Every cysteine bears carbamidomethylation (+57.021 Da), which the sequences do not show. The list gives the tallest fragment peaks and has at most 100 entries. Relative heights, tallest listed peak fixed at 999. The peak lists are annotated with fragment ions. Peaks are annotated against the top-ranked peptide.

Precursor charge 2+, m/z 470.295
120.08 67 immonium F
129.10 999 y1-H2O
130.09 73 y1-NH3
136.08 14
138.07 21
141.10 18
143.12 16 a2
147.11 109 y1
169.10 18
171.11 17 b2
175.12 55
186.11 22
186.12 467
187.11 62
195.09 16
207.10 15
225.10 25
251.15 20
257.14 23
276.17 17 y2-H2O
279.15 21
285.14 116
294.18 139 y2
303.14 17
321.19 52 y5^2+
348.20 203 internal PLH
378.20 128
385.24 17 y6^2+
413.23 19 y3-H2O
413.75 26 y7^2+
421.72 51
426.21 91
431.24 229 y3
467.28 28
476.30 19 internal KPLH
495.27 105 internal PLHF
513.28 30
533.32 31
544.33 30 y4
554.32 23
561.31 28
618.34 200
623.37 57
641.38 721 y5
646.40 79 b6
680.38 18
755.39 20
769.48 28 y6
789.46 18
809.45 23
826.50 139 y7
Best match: LGKPLHFK (prob. 99%)
Mods: none
Molecular formula: C46H74N12O9
Intensity explained: 65%
Bond coverage: 7 of 7
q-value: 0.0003
Protein's organism: Arabidopsis thaliana
Residues whose order the peaks leave open: none

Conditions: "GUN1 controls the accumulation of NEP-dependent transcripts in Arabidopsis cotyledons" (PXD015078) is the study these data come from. organism=Arabidopsis thaliana. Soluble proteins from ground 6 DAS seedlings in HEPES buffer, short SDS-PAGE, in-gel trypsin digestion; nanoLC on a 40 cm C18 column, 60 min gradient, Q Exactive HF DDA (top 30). Conditions of this sample: strain: Col-0; genotype: wild type; material: seedlings (cotyledons); treatment: lincomycin; time: 6 days after sowing; extract: soluble protein fraction. The digest was prepared with trypsin.